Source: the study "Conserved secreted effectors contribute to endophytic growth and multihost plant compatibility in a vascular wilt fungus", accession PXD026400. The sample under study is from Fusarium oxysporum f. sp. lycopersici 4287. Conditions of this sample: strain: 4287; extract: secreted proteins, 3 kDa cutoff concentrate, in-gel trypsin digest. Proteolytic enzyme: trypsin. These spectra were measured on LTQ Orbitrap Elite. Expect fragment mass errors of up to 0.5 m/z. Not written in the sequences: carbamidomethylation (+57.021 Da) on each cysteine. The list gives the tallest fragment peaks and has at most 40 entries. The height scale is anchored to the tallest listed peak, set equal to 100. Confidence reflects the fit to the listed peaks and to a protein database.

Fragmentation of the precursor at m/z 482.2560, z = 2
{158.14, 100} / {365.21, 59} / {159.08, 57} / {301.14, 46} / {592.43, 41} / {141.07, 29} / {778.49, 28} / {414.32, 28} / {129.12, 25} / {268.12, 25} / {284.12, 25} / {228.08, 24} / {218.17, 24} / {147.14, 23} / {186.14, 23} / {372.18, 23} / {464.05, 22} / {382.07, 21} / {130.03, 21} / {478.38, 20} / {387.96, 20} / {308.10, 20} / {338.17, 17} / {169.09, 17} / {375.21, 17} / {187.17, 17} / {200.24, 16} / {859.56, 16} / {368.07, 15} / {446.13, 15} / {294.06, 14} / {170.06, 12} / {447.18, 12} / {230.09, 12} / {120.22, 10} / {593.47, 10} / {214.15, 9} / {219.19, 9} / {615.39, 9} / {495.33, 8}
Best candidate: NAWNLFAK - high
Modifications: none | Chemical formula: C46H66N12O11 | Explained intensity: 51% | Bonds covered: 6 of 7 | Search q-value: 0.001 | Source protein: FAD-binding PCMH-type domain-containing protein (FOXG_09791, A0A0J9VE01) | Protein's organism: Fusarium oxysporum | Observed mass: 962.497 Da
Peak assignments: a2 (158.14) | y3 (365.21) | imm. W (159.08) | y5 (592.43) | y6 (778.49) | y1-H2O (129.12) | y2 (218.17) | y1 (147.14) | b2 (186.14) | b3 (372.18) | y4 (478.38) | b2-NH3 (169.09) | y2-H2O (200.24) | imm. F (120.22) | y5 isotope (593.47)